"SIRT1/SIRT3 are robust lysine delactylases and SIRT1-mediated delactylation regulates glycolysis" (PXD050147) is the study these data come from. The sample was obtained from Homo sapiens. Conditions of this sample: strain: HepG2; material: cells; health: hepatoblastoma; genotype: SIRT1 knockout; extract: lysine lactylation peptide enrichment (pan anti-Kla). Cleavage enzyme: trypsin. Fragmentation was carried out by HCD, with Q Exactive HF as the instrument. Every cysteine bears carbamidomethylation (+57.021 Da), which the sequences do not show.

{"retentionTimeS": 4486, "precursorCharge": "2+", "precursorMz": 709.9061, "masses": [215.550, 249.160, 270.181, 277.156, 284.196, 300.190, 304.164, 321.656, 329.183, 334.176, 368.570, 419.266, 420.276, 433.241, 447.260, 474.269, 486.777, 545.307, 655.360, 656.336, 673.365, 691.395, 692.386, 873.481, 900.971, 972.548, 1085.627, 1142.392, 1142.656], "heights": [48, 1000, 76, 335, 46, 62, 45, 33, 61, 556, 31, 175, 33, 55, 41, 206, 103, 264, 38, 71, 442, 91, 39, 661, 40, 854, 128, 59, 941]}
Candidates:
#1 YIGIVK[Lactyl]QAGLER | moderate
Neutral mass: 1417.798 Da
Identified fragments:
249.160  a2
270.181  GIV internal
277.156  b2
284.196  IGI internal
304.164  y2
329.183  K[Lactyl]Q internal
334.176  b3
419.266  a4
447.260  b4
474.269  y4
486.777  y8 2+
545.307  y5
655.360  y6-H2O
656.336  y6-NH3
673.365  y6
873.481  y7
972.548  y8
1085.627  y9
1142.656  y10